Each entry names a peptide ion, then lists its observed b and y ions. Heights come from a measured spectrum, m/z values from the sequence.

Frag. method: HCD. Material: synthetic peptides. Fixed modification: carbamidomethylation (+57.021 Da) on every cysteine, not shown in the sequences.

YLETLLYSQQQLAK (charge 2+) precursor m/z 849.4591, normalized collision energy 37
277.155 100 [b2] | 965.505 44 [y8] | 802.442 41 [y7] | 1078.589 28 [y9] | 218.150 20 [y2]
406.197 20 [b3] | 459.293 20 [y4] | 507.245 20 [b4] | 331.234 19 [y3] | 587.351 17 [y5]
147.113 15 [y1] | 620.329 13 [b5] | 715.410 13 [y6] | 1191.673 6 [y10] | 1292.721 6 [y11]
1421.763 4 [y12]

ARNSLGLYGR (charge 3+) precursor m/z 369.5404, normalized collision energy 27
565.309 100 [y5] | 395.204 94 [y3] | 429.220 59 [b4] | 599.326 55 [b6] | 232.140 23 [y2]
508.288 17 [y4] | 215.114 11 [b4^2+] | 542.305 11 [b5] | 175.119 10 [y1] | 712.410 8 [b7]
342.188 7 [b3] | 198.106 6 [y3^2+] | 228.146 3 [b2] | 254.648 3 [y4^2+]

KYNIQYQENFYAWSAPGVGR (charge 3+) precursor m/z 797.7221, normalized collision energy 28
643.352 100 [y7] | 485.283 91 [y5] | 829.432 82 [y8] | 900.469 65 [y9] | 556.320 47 [y6]
136.074 34 [immonium Y] | 664.817 33 [b10^2+] | 1063.532 23 [y10] | 1328.627 15 [b10] | 1181.559 13 [b9]
647.351 11 [b5] | 243.145 10 [y5^2+] | 810.414 10 [b6] | 519.293 9 [b4] | 1562.727 9 [b12]
232.140 8 [y2] | 415.219 7 [y8^2+] | 938.473 7 [b7] | 1067.516 7 [b8] | 591.283 6 [b9^2+]
388.230 5 [y4] | 746.349 4 [b11^2+] | 781.867 4 [b12^2+] | 874.907 4 [b13^2+] | 175.119 3 [y1]
406.208 3 [b3] | 918.423 3 [b14^2+] | 1210.600 3 [y11] | 1491.690 3 [b11] | 292.166 2 [b2]
534.261 2 [b8^2+] | 1324.643 1 [y12]

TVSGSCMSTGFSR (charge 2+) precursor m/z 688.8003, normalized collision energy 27
1176.477 100 [y11] | 201.123 34 [b2] | 654.321 30 [y6] | 588.742 26 [y11^2+] | 1089.445 24 [y10]
785.361 22 [y7] | 945.392 21 [y8] | 466.241 11 [y4] | 567.289 11 [y5] | 1032.424 11 [y9]
288.155 8 [b3] | 262.151 7 [y2] | 473.199 5 [y8^2+] | 516.716 4 [y9^2+] | 175.119 3 [y1]
409.219 3 [y3] | 638.276 3 [y12^2+] | 432.209 1 [b5] | 545.226 1 [y10^2+]

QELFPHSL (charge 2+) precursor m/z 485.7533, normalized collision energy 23
453.246 100 [y4] | 839.405 62 [b7] | 132.102 48 [y1] | 600.314 32 [y5] | 713.398 23 [y6]
356.193 17 [y3] | 258.108 14 [b2] | 420.206 14 [b7^2+] | 219.134 11 [y2] | 357.203 7 [y6^2+]
300.661 5 [y5^2+] | 842.441 5 [y7] | 752.373 4 [b6] | 110.071 2 [immonium H]